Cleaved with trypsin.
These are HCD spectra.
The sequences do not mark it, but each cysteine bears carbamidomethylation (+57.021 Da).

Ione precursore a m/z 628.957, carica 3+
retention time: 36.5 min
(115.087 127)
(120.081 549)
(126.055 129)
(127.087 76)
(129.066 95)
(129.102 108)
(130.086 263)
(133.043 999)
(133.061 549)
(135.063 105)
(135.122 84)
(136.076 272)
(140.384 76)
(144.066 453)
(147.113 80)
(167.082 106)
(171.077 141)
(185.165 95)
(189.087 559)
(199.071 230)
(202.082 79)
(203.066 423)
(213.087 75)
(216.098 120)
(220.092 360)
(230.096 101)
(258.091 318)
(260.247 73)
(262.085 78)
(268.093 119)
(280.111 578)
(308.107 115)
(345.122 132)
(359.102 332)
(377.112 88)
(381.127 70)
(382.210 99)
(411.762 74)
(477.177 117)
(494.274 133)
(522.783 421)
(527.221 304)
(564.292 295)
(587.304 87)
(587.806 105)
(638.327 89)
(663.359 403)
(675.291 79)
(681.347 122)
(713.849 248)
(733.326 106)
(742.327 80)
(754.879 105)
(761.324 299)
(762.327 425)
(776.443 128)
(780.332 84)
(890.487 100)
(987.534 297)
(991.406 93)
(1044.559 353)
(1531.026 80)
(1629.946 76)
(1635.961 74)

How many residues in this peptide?
The peptide has 16 residues.

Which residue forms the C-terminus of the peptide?
It is lysine (K).

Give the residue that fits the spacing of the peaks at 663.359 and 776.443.
Observed 113.084, residue mass 113.084, matched to leucine or isoleucine (L/I).

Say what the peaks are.
120.081 -> imm. F, 129.102 -> y(1)-H2O, 130.086 -> y(1)-NH3, 133.043 -> imm. C(cam), 147.113 -> y(1), 189.087 -> a(2), 199.071 -> b(2)-H2O, 359.102 -> b(3)-H2O, 377.112 -> b(3), 382.210 -> internal GPNL, 494.274 -> y(8)^2, 522.783 -> y(9)^2, 564.292 -> y(4), 587.304 -> y(10)^2, 587.806 -> y(10)^2 13C, 663.359 -> y(5), 681.347 -> y(12)^2, 754.879 -> y(13)^2, 776.443 -> y(6), 890.487 -> y(7), 987.534 -> y(8), 1044.559 -> y(9)

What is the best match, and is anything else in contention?
1. DTCFSTEGPNLVTRCK (0.99)